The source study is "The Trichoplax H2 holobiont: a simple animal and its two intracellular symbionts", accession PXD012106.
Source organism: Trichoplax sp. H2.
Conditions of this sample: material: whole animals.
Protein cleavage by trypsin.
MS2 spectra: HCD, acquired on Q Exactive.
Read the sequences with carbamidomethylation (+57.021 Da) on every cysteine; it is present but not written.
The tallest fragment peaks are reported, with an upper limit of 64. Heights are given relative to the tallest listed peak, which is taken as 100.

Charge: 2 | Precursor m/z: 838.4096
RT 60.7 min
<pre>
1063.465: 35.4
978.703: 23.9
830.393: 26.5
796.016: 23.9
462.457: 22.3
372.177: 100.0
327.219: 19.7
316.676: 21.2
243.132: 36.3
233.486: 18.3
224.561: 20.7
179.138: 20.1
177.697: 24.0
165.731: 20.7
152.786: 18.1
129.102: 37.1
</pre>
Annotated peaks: y9 = 1063.465 | b2 = 243.132 | b3 = 372.177
Ranked matches: {"LEELKQDTEEANTR": "60%", "none of these": "40%"}